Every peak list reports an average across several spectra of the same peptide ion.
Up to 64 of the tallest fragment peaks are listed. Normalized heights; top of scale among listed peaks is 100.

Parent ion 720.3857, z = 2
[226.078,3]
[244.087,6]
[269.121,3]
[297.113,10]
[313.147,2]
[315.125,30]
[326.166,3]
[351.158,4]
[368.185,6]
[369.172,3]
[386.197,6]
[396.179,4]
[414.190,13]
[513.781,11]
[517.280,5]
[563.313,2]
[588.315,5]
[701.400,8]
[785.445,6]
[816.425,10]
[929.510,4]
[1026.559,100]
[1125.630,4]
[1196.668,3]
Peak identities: 517.280 -> y4, 588.315 -> y5, 701.400 -> y6, 816.425 -> y7, 929.510 -> y8, 1026.559 -> y9, 513.781 -> y9 2+, 1125.630 -> y10, 563.313 -> y10 2+, 1196.668 -> y11, 244.087 -> b2, 315.125 -> b3, 414.190 -> b4, 226.078 -> b2-H2O, 297.113 -> b3-H2O, 396.179 -> b4-H2O, 386.197 -> a4, 326.166 -> internal-PLD
Rank 1: ENAVPLDLAGVWR 99%
Mods: none
Theoretical neutral mass: 1438.7569 Da
Share of listed intensity explained: 91%
Backbone bonds with an ion: 8 of 12

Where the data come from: The sample derives from Zea mays. Fragmentation type: CID.